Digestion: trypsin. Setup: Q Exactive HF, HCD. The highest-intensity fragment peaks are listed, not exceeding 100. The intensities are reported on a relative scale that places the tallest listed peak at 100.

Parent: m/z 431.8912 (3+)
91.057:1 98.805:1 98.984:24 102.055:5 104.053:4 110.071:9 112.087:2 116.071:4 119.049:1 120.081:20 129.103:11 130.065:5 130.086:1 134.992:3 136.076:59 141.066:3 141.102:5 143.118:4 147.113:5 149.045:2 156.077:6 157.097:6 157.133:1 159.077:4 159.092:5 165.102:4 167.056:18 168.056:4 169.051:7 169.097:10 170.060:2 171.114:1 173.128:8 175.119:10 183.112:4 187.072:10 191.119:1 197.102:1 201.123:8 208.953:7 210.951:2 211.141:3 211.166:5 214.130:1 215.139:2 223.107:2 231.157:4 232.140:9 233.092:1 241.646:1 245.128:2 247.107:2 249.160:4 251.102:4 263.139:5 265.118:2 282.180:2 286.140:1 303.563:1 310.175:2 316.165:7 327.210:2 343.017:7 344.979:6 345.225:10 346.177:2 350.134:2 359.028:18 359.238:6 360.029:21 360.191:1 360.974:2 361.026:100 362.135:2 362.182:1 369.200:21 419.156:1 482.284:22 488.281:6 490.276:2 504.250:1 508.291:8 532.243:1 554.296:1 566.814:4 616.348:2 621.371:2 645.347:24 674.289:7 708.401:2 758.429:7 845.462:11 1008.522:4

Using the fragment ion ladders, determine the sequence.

A precursor at m/z 431.8912 with charge 3+ means a neutral mass of 1292.652 Da.

The y series goes from the C-terminus, and its starting value is water plus a proton (19.018):
y1 156.077: +137.059 = H
y3 369.200: +213.123 = maybe G + R, or N + V; order not shown
y4 482.284: +113.084 = L/I
y5 645.347: +163.063 = Y
y6 758.429: +113.082 = L/I
y7 845.462: +87.033 = S
y8 1008.522: +163.060 = Y
Last y ion to whole peptide (MH+): 285.14 = maybe E + R, or V + W; order not shown

b series, N-terminal residue first, counted from a proton (1.007):
b? 157.097: +156.090 = maybe R, or G + V; order not shown
b? 286.140: +129.043 = E

Reading, N- to C-terminus: [gap 156.090]EYSLYL[gap 213.123]H (unresolved stretches are given as masses). Mass does not tell L from I, so L stands for either.

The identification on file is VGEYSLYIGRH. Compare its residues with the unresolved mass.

- VG: calculated 156.090, observed 156.090
- GR: calculated 213.123, observed 213.123
The peptide's calculated mass is 1292.651 Da.

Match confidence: 0.99
Peak identities:
- 136.076: immonium Y
- 645.347: y5
- 482.284: y4
- 369.200: y3
- 845.462: y7
- 129.103: a2
- 110.071: immonium H
- 758.429: y6
- 157.097: b2
- 156.077: y1
- 102.055: immonium E
- 1008.522: y8
- 490.276: internal-YIGR
- 112.087: immonium R-NH3
- 350.134: internal-GEY
- 286.140: b3
- 241.646: y4^2+